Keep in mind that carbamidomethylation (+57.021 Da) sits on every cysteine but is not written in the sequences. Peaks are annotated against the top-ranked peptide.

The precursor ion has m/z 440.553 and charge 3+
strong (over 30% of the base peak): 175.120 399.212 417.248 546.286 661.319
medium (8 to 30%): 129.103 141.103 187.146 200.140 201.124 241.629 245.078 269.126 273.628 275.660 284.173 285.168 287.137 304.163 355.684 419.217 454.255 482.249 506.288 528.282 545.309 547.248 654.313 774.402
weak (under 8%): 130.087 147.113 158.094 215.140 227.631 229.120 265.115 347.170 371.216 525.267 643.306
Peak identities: y1-NH3 = 158.094, y1 = 175.120, internal-LD-CO = 201.124, internal-LD = 229.120, internal-DE = 245.078, b4-NH3²⁺ = 265.115, b4²⁺ = 273.628, b2 = 285.168, y2-NH3 = 287.137, y2 = 304.163, a3 = 371.216, b3 = 399.212, y3 = 417.248, p-CH4SO³⁺ = 419.217, b4-CH4SO = 482.249, y4-H2O = 528.282, y4 = 546.286, y5-H2O = 643.306, y5 = 661.319, y6 = 774.402
Suggested sequence: RQNM[Oxidation]LDEIER
Probability: 99%
Close rivals: n/a
PTMs: oxidation on M4
Molecular formula: C52H90N18O20S
Calculated monoisotopic mass: 1318.6299 Da
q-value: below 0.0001
Neutral mass: 1318.637 Da

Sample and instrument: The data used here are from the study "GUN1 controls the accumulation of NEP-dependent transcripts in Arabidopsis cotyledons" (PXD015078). Species sampled: Arabidopsis thaliana. Conditions of this sample: strain: Col-0; genotype: wild type; material: seedlings (cotyledons); treatment: lincomycin; time: 6 days after sowing; extract: soluble protein fraction. Protein digestion was performed with trypsin. Mass spectrometer used: Q Exactive.